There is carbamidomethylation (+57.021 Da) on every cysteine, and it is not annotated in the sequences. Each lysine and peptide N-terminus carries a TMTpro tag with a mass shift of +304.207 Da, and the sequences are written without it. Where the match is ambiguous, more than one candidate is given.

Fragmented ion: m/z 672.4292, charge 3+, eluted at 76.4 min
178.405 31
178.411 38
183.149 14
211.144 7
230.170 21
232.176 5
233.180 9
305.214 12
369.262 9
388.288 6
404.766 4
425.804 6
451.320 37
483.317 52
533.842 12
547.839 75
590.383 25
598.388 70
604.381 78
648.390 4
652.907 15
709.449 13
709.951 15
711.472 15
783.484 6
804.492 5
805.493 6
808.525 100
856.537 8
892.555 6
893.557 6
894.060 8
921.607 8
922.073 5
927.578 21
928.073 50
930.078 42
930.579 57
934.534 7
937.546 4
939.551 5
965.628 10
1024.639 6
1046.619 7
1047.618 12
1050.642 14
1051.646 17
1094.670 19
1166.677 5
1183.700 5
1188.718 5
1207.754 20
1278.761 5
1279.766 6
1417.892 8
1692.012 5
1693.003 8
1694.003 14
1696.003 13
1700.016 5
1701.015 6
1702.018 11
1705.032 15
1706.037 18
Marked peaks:
y1 +K	451.320
y2 +F	598.388
y3 +I	711.472
y4 +P	808.525
y4²⁺	404.766
y5 +L	921.607
y8 +LDE	1278.761
b1²⁺ +K	369.262
b2²⁺ +L	425.804
b3 +D	965.628
b3²⁺	483.317
b4 +E	1094.670
b4²⁺	547.839
b5 +L	1207.754
b5²⁺	604.381
b6²⁺ +P	652.907
b7 +I	1417.892
b7²⁺	709.449
internal LP-CO	183.149
internal LP	211.144
cleaved tag	305.214
b7²⁺ 13C	709.951
y8 13C	1279.766
Peptide matches:
1. KLDELPIFK, 99%
Chemical formula: C77[13C]21H162N14[15N]6O23
Monoisotopic mass: 2014.2648 Da
Bonds covered: 8 of 8
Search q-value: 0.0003
Protein match: Histone-lysine N-methyltransferase SETD2 (SETD2, Q9BYW2)
Protein's organism: Homo sapiens
Residues whose order the peaks leave open: none

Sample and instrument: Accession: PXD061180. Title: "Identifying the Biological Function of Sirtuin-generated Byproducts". Source species: Homo sapiens. Sample conditions: strain: HCT116; material: cell lysate; extract: soluble fraction after 48-58 °C heat gradient; multiplexed treatments: water control, O-acetyl-ADP-ribose, ADP-ribose, nicotinamide, NAD, AMP (1 mM each). Cleaved with trypsin. Acquired on Orbitrap Fusion Lumos with HCD.